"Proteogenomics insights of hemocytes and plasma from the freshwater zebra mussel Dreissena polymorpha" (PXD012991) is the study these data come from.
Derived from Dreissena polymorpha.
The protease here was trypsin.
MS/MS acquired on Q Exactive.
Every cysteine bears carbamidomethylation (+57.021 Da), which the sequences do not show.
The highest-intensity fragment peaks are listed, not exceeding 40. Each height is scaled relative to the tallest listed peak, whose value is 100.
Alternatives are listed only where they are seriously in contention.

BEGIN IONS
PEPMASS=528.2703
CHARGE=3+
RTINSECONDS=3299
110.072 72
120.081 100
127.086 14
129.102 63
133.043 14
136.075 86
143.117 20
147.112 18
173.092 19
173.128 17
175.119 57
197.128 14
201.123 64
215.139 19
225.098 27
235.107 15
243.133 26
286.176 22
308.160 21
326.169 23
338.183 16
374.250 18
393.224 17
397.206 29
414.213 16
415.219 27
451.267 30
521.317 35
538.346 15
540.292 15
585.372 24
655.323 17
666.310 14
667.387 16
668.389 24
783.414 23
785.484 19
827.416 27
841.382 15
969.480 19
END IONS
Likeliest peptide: HSLLYGEDFFARK
ID confidence: 0.99
Mods: none
Elemental formula: C74H107N19O20
Calculated monoisotopic mass: 1581.7940 Da
Share of listed intensity explained: 54%
From protein: Ankyrin (DPMN_032706, A0A9D4RKC4)
Residues: 997-1009
Residues the ladder does not order: H1-S2, G6-E7, A11-R12
Identified fragments: Imm-H (110.072) | Imm-F (120.081) | y1-18 (129.102) | Imm-Y (136.075) | y1 (147.112) | int(SL-28) (173.128) | int(SL) (201.123) | b2 (225.098) | b3 (338.183) | y3 (374.250) | b4 (451.267) | y4 (521.317) | y5 (668.389) | y6 (783.414) | y8 (969.480)